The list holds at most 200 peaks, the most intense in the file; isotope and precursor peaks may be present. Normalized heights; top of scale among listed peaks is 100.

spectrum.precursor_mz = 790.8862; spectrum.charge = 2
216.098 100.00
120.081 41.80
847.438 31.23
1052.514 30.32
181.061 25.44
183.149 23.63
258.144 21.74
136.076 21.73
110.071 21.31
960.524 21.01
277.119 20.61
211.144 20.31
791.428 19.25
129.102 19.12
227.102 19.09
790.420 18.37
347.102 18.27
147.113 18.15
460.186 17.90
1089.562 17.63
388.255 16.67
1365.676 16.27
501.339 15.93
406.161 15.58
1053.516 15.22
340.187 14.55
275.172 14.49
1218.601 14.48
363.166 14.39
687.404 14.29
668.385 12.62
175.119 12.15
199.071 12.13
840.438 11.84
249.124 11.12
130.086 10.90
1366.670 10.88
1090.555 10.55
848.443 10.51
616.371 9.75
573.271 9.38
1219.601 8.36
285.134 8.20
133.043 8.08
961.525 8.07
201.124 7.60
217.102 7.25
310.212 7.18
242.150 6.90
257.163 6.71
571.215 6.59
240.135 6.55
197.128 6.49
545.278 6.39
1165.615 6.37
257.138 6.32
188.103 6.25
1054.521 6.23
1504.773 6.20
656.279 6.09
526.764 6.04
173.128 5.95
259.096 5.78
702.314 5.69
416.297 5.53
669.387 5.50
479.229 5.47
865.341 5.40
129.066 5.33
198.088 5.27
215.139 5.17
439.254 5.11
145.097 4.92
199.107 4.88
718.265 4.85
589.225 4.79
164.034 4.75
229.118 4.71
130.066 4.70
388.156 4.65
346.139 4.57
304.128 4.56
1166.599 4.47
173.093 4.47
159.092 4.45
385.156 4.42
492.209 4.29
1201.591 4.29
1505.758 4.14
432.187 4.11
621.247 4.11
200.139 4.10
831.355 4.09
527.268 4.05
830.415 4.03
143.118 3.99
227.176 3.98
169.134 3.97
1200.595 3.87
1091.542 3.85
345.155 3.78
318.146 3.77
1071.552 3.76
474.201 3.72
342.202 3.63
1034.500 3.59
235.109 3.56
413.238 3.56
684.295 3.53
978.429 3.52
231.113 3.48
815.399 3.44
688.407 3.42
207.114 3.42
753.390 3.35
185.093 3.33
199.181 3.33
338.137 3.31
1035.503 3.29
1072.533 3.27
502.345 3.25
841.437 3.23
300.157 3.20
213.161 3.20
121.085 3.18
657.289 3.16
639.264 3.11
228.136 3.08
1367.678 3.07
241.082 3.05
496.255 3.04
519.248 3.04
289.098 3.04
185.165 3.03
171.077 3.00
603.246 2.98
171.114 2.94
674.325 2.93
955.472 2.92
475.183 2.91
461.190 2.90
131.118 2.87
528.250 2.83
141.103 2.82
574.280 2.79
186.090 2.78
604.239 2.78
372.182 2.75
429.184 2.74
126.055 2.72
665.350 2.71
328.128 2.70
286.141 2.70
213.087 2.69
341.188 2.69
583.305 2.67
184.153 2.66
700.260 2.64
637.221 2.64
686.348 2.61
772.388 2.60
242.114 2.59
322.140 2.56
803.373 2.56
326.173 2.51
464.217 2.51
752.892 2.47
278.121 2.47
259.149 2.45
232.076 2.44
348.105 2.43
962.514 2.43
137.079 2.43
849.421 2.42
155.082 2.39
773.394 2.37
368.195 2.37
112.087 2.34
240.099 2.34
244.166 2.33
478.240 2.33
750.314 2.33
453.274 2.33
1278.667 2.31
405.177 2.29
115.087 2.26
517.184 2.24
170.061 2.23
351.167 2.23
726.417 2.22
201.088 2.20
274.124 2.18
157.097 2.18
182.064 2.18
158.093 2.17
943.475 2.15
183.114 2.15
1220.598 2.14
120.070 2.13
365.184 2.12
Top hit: SQFEELC[+57.0215]ADLLQK, 99%
Mods: carbamidomethylation on C7 | Theoretical neutral mass: 1579.7552 Da | Precursor error: +1.7 ppm | Explained intensity: 49% | Organism: Oryctolagus cuniculus | Measured neutral mass: 1579.758 Da
Peaks accounted for: b2 = 216.098; F immonium = 120.081; y7 = 847.438; y2-NH3 = 258.144; y8 = 960.524; int. FE = 277.119; y1-H2O = 129.102; int. C[+57.0215]AD = 347.102; y1 = 147.113; int. LC[+57.0215]AD = 460.186; y9 = 1089.562; y3 = 388.255; y11 = 1365.676; y4 = 501.339; int. FEE = 406.161; y2 = 275.172; y10 = 1218.601; b3 = 363.166; y6 = 687.404; b2-NH3 = 199.071; int. FE-CO = 249.124; y1-NH3 = 130.086; y11 13C = 1366.670; y7 13C = 848.443; y5 = 616.371; y10 13C = 1219.601; C(cam) immonium = 133.043; y8 13C = 961.525; int. DL-CO = 201.124; b2 13C = 217.102; int. LQ = 242.150; y2-H2O = 257.163; y9²⁺ = 545.278; a2 = 188.103; b2-H2O = 198.088; int. DL = 229.118; b3-NH3 = 346.139; b4 = 492.209; y10-H2O 13C = 1201.591; b5 = 621.247; y7-NH3 = 830.415; int. LL = 227.176; y10-H2O = 1200.595; b3-H2O = 345.155; y9-H2O = 1071.552; b4-H2O = 474.201; int. DLL = 342.202; int. ADLL = 413.238; y6 13C = 688.407; int. LL-CO = 199.181; y9-NH3 = 1072.533; y4 13C = 502.345; int. ADL = 300.157; F immonium 13C = 121.085; y11 13C2 = 1367.678; int. FEEL = 519.248; b5-H2O = 603.246; b4-NH3 = 475.183; int. LC[+57.0215]AD 13C = 461.190; a4 = 464.217; int. FE 13C = 278.121; y2-NH3 13C = 259.149; int. C[+57.0215]A = 232.076; int. C[+57.0215]AD 13C = 348.105; int. QFE = 405.177; int. LC[+57.0215] = 274.124; y10 13C2 = 1220.598

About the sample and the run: Taxonomy: Oryctolagus cuniculus. Sample details: material: brain-derived extracellular vesicles. Peptides were produced with trypsin as the protease. Run on Orbitrap Exploris 240.